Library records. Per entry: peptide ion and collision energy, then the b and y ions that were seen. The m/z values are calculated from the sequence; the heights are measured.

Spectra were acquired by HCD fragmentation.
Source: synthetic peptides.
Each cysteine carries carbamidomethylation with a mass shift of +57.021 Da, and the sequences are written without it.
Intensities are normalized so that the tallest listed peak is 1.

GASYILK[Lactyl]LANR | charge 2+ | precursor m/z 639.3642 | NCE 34
<peaks>
- 129.0659	0.078 b2
- 175.1190	0.310 y1
- 216.0979	0.154 b3
- 289.1619	0.125 y2
- 360.1990	0.212 y3
- 379.1612	0.070 b4
- 393.7452	0.033 y6++
- 473.2831	0.330 y4
- 492.2453	0.042 b5
- 673.3992	0.559 y5
- 786.4832	1.000 y6
- 899.5673	0.536 y7
- 1062.6306	0.093 y8
- 1149.6626	0.070 y9
</peaks>

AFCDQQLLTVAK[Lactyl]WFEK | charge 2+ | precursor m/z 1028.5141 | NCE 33
<peaks>
- 147.1128	0.522 y1
- 219.1128	0.177 b2
- 276.1554	0.287 y2
- 423.2238	0.640 y3
- 609.3031	1.000 y4
- 809.4192	0.409 y5
- 880.4564	0.589 y6
- 979.5247	0.470 y7
- 1080.5724	0.725 y8
- 1193.6565	0.628 y9
- 1306.7406	0.350 y10
</peaks>

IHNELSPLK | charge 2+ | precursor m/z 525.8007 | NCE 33
<peaks>
- 147.1128	0.260 y1
- 251.1503	0.490 b2
- 260.1969	0.071 y2
- 357.2496	0.303 y3
- 365.1932	0.077 b3
- 444.2816	0.138 y4
- 469.2587	1.000 y8++
- 494.2358	0.087 b4
- 557.3657	0.071 y5
- 607.3198	0.041 b5
- 686.4083	0.116 y6
- 694.3519	0.106 b6
- 791.4046	0.050 b7
- 800.4512	0.735 y7
- 904.4887	0.033 b8
- 937.5101	0.052 y8
</peaks>

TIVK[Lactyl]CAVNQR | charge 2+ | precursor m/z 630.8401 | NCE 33
<peaks>
- 175.1190	0.462 y1
- 215.1390	1.000 b2
- 303.1775	0.108 y2
- 314.2074	0.097 b3
- 417.2205	0.363 y3
- 514.3235	0.055 b4
- 516.2889	0.261 y4
- 587.3260	0.559 y5
</peaks>

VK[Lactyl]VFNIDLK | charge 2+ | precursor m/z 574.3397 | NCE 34
<peaks>
- 147.1128	0.207 y1
- 260.1969	0.383 y2
- 300.1918	0.794 b2
- 375.2238	0.219 y3
- 399.2602	0.182 b3
- 488.3079	0.115 y4
- 524.8055	0.051 y8++
- 546.3286	0.021 b4
- 602.3508	0.183 y5
- 660.3715	0.035 b5
- 749.4192	0.649 y6
- 773.4556	0.017 b6
- 848.4876	1.000 y7
- 1048.6038	0.233 y8
</peaks>

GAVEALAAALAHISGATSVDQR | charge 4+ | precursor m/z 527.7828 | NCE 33
<peaks>
- 129.0659	0.083 b2
- 175.1190	0.122 y1
- 228.1343	0.287 b3
- 303.1775	1.000 y2
- 357.1768	0.052 b4
- 418.2045	0.507 y3
- 428.2140	0.119 b5
- 517.2673	0.282 y10++
- 517.2729	0.282 y4
- 541.2980	0.055 b6
- 585.7968	0.084 y11++
- 604.3049	0.340 y5
- 705.3526	0.087 y6
- 748.8944	0.146 y15++
- 784.4130	0.128 y16++
- 833.4112	0.065 y8
- 920.4432	0.229 y9
- 1033.5272	0.187 y10
</peaks>

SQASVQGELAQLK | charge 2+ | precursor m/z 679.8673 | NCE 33
<peaks>
- 147.1128	1.000 y1
- 260.1969	0.816 y2
- 388.2554	0.099 y3
- 459.2926	0.374 y4
- 658.3155	0.340 b7
- 900.4421	0.832 b9
- 971.4792	0.584 b10
- 1099.5378	0.915 b11
- 1212.6219	0.125 b12
</peaks>

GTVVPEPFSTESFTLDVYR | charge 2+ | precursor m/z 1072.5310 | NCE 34
<peaks>
- 159.0764	0.070 b2
- 175.1190	0.361 y1
- 258.1448	0.547 b3
- 338.1823	0.087 y2
- 357.2133	0.129 b4
- 437.2507	0.395 y3
- 454.2660	0.030 b5
- 552.2776	0.092 y4
- 665.3617	0.090 y5
- 766.4094	0.142 y6
- 781.3803	0.244 y13++
- 894.4280	0.049 y15++
- 913.4778	0.168 y7
- 914.4618	0.039 b9
- 943.9622	0.022 y16++
- 1000.5098	0.434 y8
- 1129.5524	0.237 y9
- 1230.6001	0.269 y10
- 1231.5841	0.143 b12
- 1317.6321	0.548 y11
- 1464.7006	0.163 y12
- 1561.7533	0.830 y13
- 1690.7959	0.096 y14
- 1787.8486	1.000 y15
</peaks>

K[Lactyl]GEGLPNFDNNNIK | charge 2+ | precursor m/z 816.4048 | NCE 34
<peaks>
- 147.1128	0.084 y1
- 258.1448	0.208 b2
- 260.1969	0.038 y2
- 374.2398	0.043 y3
- 387.1874	0.232 b3
- 444.2089	0.169 b4
- 488.2827	0.050 y4
- 538.2620	0.033 y9++
- 557.2930	0.054 b5
- 602.3256	0.120 y5
- 717.3526	0.084 y6
- 864.4210	0.060 y7
- 978.4639	0.054 y8
- 1075.5167	1.000 y9
- 1188.6007	0.034 y10
- 1245.6222	0.072 y11
- 1431.6863	0.118 y13
</peaks>

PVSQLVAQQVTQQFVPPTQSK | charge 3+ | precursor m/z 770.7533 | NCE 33
<peaks>
- 147.1128	0.018 y1
- 181.6053	0.010 y3++
- 197.1284	0.046 b2
- 234.1448	0.022 y2
- 280.6556	0.005 y5++
- 284.1605	0.028 b3
- 329.1819	0.088 y6++
- 362.2034	0.016 y3
- 412.2191	0.069 b4
- 463.2511	0.021 y4
- 525.3031	0.139 b5
- 560.3038	0.095 y5
- 624.3715	0.198 b6
- 657.3566	1.000 y6
- 695.4086	0.057 b7
- 756.4250	0.113 y7
- 823.4672	0.062 b8
- 903.4935	0.063 y8
- 951.5258	0.087 b9
- 1031.5520	0.033 y9
- 1050.5942	0.051 b10
- 1151.6418	0.022 b11
- 1159.6106	0.012 y10
- 1260.6583	0.031 y11
- 1279.7004	0.008 b12
- 1359.7267	0.007 y12
- 1407.7590	0.005 b13
- 1554.8275	0.003 b14
</peaks>

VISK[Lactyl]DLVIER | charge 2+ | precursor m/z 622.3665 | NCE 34
<peaks>
- 175.1190	0.163 y1
- 213.1598	0.133 b2
- 300.1918	0.017 b3
- 304.1616	0.058 y2
- 417.2456	0.117 y3
- 472.7742	0.018 y7++
- 516.3140	0.095 y4
- 572.8323	0.007 y9++
- 615.3348	0.035 b5
- 629.3981	0.205 y5
- 728.4189	0.016 b6
- 744.4250	0.345 y6
- 944.5411	0.129 y7
- 1031.5731	1.000 y8
- 1144.6572	0.063 y9
</peaks>

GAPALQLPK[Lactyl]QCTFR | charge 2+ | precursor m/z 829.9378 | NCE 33
<peaks>
- 129.0659	0.028 b2
- 175.1190	0.282 y1
- 226.1186	0.330 b3
- 297.1557	0.463 b4
- 322.1874	0.024 y2
- 410.2398	1.000 b5
- 423.2350	0.089 y3
- 538.2984	0.157 b6
- 651.3824	0.097 b7
</peaks>

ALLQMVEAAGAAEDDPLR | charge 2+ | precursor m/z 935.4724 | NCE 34
<peaks>
- 175.1190	0.240 y1
- 185.1284	0.182 b2
- 298.2125	0.115 b3
- 385.2558	1.000 y3
- 426.2711	0.126 b4
- 500.2827	0.184 y4
- 557.3116	0.076 b5
- 615.3097	0.053 y5
- 744.3522	0.043 y6
- 815.3893	0.111 y7
- 886.4265	0.089 y8
- 943.4479	0.367 y9
- 1014.4850	0.295 y10
- 1085.5222	0.397 y11
- 1214.5648	0.403 y12
- 1313.6332	0.286 y13
- 1444.6737	0.198 y14
- 1572.7323	0.036 y15
</peaks>

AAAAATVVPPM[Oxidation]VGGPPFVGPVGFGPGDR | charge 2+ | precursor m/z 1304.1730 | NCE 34
<peaks>
- 175.1190	1.000 y1
- 214.1186	0.479 b3
- 285.1557	0.557 b4
- 356.1928	0.389 b5
- 444.2201	0.279 y4
- 501.2416	0.454 y5
- 556.3090	0.439 b7
- 705.3315	0.372 y7
- 958.4741	0.516 y10
- 976.9880	0.545 y20++
- 1233.1360	0.445 y26++
- 1398.7164	0.444 y14
- 1512.7594	0.410 y16
</peaks>